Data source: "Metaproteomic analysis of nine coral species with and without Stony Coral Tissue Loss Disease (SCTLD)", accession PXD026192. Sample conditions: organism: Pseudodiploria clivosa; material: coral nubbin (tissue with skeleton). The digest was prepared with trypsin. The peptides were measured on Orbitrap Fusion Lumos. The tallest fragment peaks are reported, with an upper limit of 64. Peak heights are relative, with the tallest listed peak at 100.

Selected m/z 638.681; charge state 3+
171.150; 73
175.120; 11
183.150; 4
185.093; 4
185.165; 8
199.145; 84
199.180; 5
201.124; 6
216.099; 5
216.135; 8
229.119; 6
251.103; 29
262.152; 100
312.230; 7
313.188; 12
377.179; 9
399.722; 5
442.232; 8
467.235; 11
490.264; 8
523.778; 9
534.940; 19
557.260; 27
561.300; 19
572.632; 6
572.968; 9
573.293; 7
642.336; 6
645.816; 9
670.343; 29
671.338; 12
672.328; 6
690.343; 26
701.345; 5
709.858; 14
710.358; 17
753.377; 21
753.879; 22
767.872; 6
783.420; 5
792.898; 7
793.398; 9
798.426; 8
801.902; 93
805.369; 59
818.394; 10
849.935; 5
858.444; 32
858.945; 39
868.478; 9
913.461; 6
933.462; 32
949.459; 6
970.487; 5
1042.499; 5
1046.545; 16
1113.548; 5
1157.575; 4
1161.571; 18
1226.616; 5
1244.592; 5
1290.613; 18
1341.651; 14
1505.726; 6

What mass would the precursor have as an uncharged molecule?
(m/z − 1.00728) × 3 = 1913.021 Da.

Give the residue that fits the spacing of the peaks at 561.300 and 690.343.
The spacing of 129.043 matches glutamate (E), whose residue mass is 129.043.

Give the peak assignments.
262.15,y2
801.90,y14^2
199.15,b2
171.15,a2
858.95,y15^2 13C
858.44,y15^2
557.26,int. PSKED
690.34,y6
753.88,y13^2 13C
753.38,y13^2
534.94,y14^3
561.30,y5
1161.57,y10
1290.61,y11
710.36,y12^2 13C
1046.55,y9
709.86,y12^2
313.19,int. PSK
175.12,y1
523.78,y9^2
868.48,b8
572.97,y15^3 13C
645.82,y11^2
793.40,y14-NH3^2
377.18,y3
490.26,y4
216.14,int. SK
442.23,int. PSKE
312.23,b3
792.90,y14-H2O^2
672.33,y6-H2O
201.12,int. IN[+0.9840]-CO
572.63,y15^3
229.12,int. IN[+0.9840]
849.94,y15-NH3^2
701.35,y12-NH3^2
185.09,int. PS

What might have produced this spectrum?
VVLPSKEDVKEEAIN[+0.9840]SR
Match probability: 99%